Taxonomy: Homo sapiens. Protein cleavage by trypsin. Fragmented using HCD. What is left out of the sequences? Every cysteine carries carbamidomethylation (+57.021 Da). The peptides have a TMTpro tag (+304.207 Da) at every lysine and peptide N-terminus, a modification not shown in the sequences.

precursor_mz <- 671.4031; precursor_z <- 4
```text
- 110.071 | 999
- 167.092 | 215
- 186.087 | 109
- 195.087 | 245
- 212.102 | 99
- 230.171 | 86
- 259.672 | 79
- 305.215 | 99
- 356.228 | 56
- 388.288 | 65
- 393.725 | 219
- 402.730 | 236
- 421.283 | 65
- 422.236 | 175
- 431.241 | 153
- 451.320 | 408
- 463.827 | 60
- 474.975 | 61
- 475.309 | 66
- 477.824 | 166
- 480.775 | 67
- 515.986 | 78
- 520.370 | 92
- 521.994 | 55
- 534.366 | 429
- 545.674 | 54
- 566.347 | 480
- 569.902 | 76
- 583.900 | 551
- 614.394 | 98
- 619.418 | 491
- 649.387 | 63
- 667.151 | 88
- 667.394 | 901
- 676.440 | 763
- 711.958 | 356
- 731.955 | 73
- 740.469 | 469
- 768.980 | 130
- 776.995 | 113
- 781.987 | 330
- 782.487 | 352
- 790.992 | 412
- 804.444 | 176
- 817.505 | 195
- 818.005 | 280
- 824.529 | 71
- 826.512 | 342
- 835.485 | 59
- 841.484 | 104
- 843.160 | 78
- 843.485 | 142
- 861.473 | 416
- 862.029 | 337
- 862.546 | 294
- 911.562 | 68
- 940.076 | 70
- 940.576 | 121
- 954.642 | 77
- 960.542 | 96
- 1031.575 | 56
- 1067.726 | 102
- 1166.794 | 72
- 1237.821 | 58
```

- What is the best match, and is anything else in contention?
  {"GRLPLLLVANAGTAAVGHTDK": 0.99}

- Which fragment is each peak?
  110.071: imm H, 167.092: internal-GH-CO, 186.087: internal-AN, 195.087: internal-GH, 259.672: b2(2+), 305.215: cleaved tag, 356.228: b4-NH3(2+), 393.725: y4-H2O(2+), 402.730: y4(2+), 421.283: b5(2+), 422.236: y5-H2O(2+), 431.241: y5(2+), 451.320: y1, 477.824: b6(2+), 480.775: y6(2+), 534.366: b7(2+), 566.347: y2, 583.900: b8(2+), 614.394: b3-NH3, 619.418: b9(2+), 649.387: y3-H2O, 667.151: precursor-NH3(4+), 667.394: y3, 676.440: b10(2+), 711.958: b11(2+), 731.955: b12-NH3(2+), 740.469: b12(2+), 781.987: b13-H2O(2+), 782.487: b13-NH3(2+), 790.992: b13(2+), 817.505: b14-H2O(2+), 818.005: b14-NH3(2+), 824.529: b5-NH3, 826.512: b14(2+), 861.473: y5, 862.029: b15(2+), 911.562: b16(2+), 940.076: b17(2+), 940.576: b17(2+) isotope, 954.642: b6, 960.542: y6, 1031.575: y7, 1067.726: b7, 1166.794: b8, 1237.821: b9

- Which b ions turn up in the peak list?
  b2, b5, b6, b7, b8, b9, b10, b11, b12, b13, b14, b15, b16 and b17.

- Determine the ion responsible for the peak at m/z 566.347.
  The peak at m/z 566.347 is the ion y2, which here means the last 2 residues (DK), charge 1+.

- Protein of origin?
  Pyridoxal-dependent decarboxylase domain-containing protein 1 (PDXDC1, Q6P996), residues 232 to 252 (shared; other genes: 1).

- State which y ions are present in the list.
  y1, y2, y3, y4, y5, y6 and y7.